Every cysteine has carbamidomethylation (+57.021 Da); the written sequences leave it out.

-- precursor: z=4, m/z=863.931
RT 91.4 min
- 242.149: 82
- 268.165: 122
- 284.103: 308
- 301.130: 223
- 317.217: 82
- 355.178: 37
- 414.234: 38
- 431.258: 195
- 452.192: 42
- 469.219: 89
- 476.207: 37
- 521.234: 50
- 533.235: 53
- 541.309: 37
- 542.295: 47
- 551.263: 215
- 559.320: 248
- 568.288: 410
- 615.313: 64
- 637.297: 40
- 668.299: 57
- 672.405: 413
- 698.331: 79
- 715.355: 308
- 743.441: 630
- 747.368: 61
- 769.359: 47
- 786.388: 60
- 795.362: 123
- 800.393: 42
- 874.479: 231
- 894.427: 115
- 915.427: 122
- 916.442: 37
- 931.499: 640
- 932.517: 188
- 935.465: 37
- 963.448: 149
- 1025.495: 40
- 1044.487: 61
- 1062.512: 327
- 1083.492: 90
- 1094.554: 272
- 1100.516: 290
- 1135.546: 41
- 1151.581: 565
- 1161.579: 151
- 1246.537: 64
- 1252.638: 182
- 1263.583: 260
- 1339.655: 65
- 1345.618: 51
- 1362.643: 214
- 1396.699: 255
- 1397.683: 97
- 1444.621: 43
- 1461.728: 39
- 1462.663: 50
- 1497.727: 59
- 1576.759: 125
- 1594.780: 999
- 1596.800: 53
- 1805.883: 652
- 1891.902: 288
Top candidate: WNPAVFAEQGYVVVSPNPTGSTGYGMALQNGIK (confidence 99%)
Elemental formula: C156H234N40O47S | Matched intensity: 81% | Bond coverage: 25 of 32 | Protein's organism: Sordaria macrospora | Measured neutral mass: 3451.695 Da | Residues the ladder does not order: W1-N2, P3-A4, Q9-G10, V14-S15, P16-N17, G31-K33
Identified fragments:
m/z 1594.780: y16
m/z 1805.883: y18
m/z 931.499: y9
m/z 743.441: y7
m/z 1151.581: y11
m/z 672.405: y6
m/z 568.288: b5
m/z 284.103: b2-NH3
m/z 715.355: b6
m/z 1100.516: b10
m/z 1094.554: y10
m/z 1263.583: b11
m/z 1396.699: y14
m/z 559.320: y5
m/z 874.479: y8
m/z 301.130: b2
m/z 551.263: b5-NH3
m/z 1362.643: b12
m/z 431.258: y4
m/z 1252.638: y12
m/z 1576.759: y31++
m/z 268.165: internal PAV
m/z 915.427: b8
m/z 894.427: y18-H2O++
m/z 1083.492: b10-NH3
m/z 469.219: b4
m/z 242.149: internal LQ
m/z 317.217: y3
m/z 698.331: b6-NH3
m/z 1339.655: y13
m/z 615.313: internal PAVFAE
m/z 1246.537: b11-NH3
m/z 786.388: b7
m/z 1497.727: y15
m/z 1345.618: b12-NH3
m/z 769.359: b7-NH3
m/z 542.295: y5-NH3
m/z 452.192: b4-NH3
m/z 1025.495: b9-H2O
m/z 1461.728: b13
m/z 414.234: y4-NH3

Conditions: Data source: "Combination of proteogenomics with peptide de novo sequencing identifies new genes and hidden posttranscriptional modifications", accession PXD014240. The sample was taken from Sordaria macrospora. The sample: strain: R19027 (wild type); genotype: wild type; genome: PRJNA391581; material: mycelium; time: 7 days; medium: BMM liquid medium; method: trypsin digestion, pH 8. The proteins had been digested by trypsin.